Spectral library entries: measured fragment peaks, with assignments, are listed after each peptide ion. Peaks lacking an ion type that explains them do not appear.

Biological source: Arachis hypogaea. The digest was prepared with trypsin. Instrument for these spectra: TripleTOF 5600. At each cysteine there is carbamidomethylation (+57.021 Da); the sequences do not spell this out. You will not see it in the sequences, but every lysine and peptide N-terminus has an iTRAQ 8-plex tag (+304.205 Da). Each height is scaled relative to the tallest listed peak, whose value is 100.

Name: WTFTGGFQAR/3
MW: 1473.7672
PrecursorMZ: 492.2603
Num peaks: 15
101.07 13 Imm-Q
158.09 39 y1-NH3
175.12 48 y1
246.16 21 y2
305.21 31 whole tag
357.19 16 y3-NH3
374.21 24 y3
463.30 13 a1
521.29 18 y4
574.33 54 b2-H2O
578.30 30 y5
592.33 26 b2
635.33 100 y6
736.38 63 y7
883.43 22 y8
Confidence: 99%

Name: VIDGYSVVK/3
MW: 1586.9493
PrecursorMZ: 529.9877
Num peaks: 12
136.07 80 Imm-Y
376.28 10 a1
404.29 23 b1
451.31 100 y1
517.37 18 b2
550.39 36 y2
614.38 10 b3-H2O
632.39 27 b3
689.41 38 b4
852.46 11 b5
921.51 20 b6-H2O
939.50 18 b6
Confidence: 99%

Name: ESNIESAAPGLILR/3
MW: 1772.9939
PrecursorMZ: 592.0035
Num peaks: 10
175.12 68 y1
434.25 48 b1
571.38 32 y5
618.36 35 y12-H2O 2+
635.32 100 b3
668.44 65 y6
739.49 33 y7
877.47 33 b5
897.55 62 y9
946.47 63 b6-H2O
Confidence: 99%

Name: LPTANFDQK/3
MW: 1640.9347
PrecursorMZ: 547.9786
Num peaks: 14
305.21 26 whole tag
384.19 6 int. PTAN
418.29 100 b1
421.24 4 y4 2+
451.31 57 y1
562.34 10 y2-NH3
579.38 12 y2
598.38 7 b3-H2O
616.40 6 b3
687.43 10 b4
694.40 14 y3
801.49 5 b5
841.46 7 y4
1046.56 5 b7-NH3
Confidence: 90%

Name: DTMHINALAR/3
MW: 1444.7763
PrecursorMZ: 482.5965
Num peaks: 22
110.07 100 Imm-H
158.09 18 y1-NH3
159.10 6 y1-NH3 isotope
175.12 32 y1
186.09 9 int. NA
229.13 9 y2-NH3
246.16 4 y2
299.17 15 int. INA
305.21 8 whole tag
342.21 6 y3-NH3
397.73 4 y7 2+
420.24 57 b1
430.28 5 y4
493.29 5 a2
503.28 13 b2-H2O
521.29 14 b2
544.32 42 y5
624.34 8 a3
634.31 5 b3-H2O
652.33 34 b3
657.41 25 y6
794.47 7 y7
Confidence: 99%